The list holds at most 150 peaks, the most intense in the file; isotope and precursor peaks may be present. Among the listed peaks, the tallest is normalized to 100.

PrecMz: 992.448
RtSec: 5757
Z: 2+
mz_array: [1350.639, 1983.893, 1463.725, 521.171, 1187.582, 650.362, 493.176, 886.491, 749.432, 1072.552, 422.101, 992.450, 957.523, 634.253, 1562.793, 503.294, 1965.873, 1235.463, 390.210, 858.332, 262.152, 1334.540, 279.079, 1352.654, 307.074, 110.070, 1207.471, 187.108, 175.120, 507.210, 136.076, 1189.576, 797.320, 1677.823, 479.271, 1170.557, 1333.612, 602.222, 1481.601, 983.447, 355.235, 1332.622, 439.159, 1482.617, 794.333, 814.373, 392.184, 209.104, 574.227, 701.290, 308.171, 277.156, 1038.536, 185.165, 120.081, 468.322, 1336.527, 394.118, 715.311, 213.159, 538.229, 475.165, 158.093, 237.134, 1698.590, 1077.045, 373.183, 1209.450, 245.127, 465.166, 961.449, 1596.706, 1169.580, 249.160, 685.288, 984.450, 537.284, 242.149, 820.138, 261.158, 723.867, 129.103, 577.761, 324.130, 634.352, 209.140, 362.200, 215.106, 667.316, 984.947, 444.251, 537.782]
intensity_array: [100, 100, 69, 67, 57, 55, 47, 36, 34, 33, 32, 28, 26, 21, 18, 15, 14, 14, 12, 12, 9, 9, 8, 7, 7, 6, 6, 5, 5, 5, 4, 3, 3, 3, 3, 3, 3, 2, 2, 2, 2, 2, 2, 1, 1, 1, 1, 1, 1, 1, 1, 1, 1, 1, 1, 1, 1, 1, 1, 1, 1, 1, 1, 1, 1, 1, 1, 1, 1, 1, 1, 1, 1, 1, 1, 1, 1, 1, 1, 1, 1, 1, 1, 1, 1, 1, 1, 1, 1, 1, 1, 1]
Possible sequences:
1) C[Pyro-carbamidomethyl]YDVLYDDAHVFLQSR | fair
Observed mass: 1982.881 Da
Fragment annotation: 1350.639 y11; 1983.893 parent; 1463.725 y12; 521.171 b4; 1187.582 y10; 650.362 y5; 493.176 a4; 886.491 y7; 749.432 y6; 1072.552 y9; 422.101 b3; 992.450 parent(2+); 957.523 y8; 634.253 b5; 1562.793 y13; 503.294 y4; 1235.463 b10; 390.210 y3; 262.152 y2; 1334.540 b11; 279.079 a2; 307.074 b2; 110.070 imm H; 1207.471 a10; 175.120 y1; 507.210 int(LYDD); 136.076 imm Y; 797.320 b6; 1677.823 y14; 479.271 y8(2+); 1170.557 y10-NH3; 1333.612 y11-NH3; 1481.601 b12; 983.447 parent-H2O(2+); 1332.622 y11-H2O; 439.159 int(DDAH); 1482.617 b12 iso1; 392.184 int(LYD); 209.104 int(AH); 308.171 int(AHV); 277.156 int(LY); 185.165 int(VL-CO); 120.081 imm F; 213.159 int(VL); 158.093 y1-NH3; 237.134 int(HV); 373.183 y3-NH3; 245.127 y2-NH3; 1169.580 y10-H2O; 249.160 int(LY-CO); 242.149 int(LQ); 261.158 int(FL); 324.130 int(DAH); 209.140 int(HV-CO); 667.316 y11-NH3(2+)

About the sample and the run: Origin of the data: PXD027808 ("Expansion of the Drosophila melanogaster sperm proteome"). Origin (species): Drosophila melanogaster. The sample: strain: w1118; material: sperm from seminal vesicles; time: 7 days old; medium: cornmeal medium. The protease used was trypsin. Instrument = Q Exactive.